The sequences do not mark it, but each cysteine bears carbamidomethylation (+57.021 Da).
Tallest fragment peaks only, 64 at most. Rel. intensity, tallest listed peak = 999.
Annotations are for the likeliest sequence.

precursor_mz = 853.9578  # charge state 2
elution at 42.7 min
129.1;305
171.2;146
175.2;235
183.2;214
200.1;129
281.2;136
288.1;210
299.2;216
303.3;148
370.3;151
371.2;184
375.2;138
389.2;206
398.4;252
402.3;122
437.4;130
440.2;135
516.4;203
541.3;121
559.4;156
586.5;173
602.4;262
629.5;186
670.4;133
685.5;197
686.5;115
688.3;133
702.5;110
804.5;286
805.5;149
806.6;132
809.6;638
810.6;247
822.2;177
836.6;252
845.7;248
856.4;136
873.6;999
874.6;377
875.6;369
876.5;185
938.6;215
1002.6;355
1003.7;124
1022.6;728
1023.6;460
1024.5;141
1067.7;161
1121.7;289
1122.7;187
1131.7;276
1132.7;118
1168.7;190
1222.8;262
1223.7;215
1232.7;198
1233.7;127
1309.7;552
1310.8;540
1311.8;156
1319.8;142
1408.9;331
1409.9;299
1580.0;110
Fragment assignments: 175.2 is y1, 375.2 is y3, 602.4 is y5, 804.5 is y7, 875.6 is y8, 1022.6 is y9, 1121.7 is y10, 1222.8 is y11, 1309.7 is y12, 1408.9 is y13, 200.1 is b2, 299.2 is b3, 398.4 is b4, 586.5 is b6, 685.5 is b7, 702.5 is b14++, 183.2 is b2-NH3, 370.3 is a4, 686.5 is b7 isotope, 805.5 is y7 isotope, 876.5 is y8 isotope, 1023.6 is y9 isotope, 1122.7 is y10 isotope, 1223.7 is y11 isotope, 1310.8 is y12 isotope, 1409.9 is y13 isotope
Leading candidate: KAVVSTVFASDQVAER - 0.99
Calculated monoisotopic mass: 1705.8999 Da; Mass error: +0.7 ppm; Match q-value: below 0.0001; Observed mass: 1705.901 Da

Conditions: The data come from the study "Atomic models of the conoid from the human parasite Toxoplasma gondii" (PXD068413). Taxonomy: Toxoplasma gondii. The digest was prepared with trypsin. The experiment used Orbitrap Eclipse as its mass spectrometer. MS2 resolution: low (0.5 m/z tolerance).